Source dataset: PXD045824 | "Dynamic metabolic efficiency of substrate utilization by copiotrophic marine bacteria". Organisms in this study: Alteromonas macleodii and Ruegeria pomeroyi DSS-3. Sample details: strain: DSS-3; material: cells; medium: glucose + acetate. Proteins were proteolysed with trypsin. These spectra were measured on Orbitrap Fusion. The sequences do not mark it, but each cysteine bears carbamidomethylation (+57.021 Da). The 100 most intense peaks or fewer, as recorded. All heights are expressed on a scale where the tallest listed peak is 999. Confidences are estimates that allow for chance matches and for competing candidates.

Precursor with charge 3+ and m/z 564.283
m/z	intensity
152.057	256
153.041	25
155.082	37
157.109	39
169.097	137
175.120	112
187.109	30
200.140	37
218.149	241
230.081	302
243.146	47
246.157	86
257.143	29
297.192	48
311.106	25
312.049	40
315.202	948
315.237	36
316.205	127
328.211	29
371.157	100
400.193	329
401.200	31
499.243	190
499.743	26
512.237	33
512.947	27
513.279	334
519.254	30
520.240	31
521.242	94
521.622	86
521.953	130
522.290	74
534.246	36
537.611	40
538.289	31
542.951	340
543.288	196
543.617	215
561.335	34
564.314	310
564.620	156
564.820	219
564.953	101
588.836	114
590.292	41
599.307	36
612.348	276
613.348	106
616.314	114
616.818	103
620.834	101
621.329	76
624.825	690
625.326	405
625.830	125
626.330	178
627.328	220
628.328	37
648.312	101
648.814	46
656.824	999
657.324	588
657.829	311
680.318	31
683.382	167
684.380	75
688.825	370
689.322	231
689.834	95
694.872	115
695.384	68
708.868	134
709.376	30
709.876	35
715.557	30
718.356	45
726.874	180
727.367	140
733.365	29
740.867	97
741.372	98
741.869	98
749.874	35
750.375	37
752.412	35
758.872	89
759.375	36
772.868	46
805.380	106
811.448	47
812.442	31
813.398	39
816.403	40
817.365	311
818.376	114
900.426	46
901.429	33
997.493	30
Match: RQDIVAQM[Oxidation]M[Oxidation]RDPAK
Confidence: 99%
Alternative assignments: n/a
Theoretical neutral mass: 1689.8291 Da
Backbone bonds with an ion: 9 of 13
Identified fragments:
218.149 y2 +AK
315.202 y3 +P
733.365 y6 +M[Oxidation]RD
400.193 b3 +RQD
513.279 b4 +I
257.143 b4++
612.348 b5 +V
683.382 b6 +A
811.448 b7 +Q
688.825 b11++
772.868 b13++ +PA
200.140 y2-H2O
297.192 y3-H2O
816.403 y7-CH4SO
758.872 y13-H2O++
542.951 precursor-CH4SO+++
316.205 y3 isotope
401.200 b3 isotope
543.288 precursor-CH4SO+++ isotope
613.348 b5 isotope
684.380 b6 isotope
689.322 b11++ isotope
759.375 y13-H2O++ isotope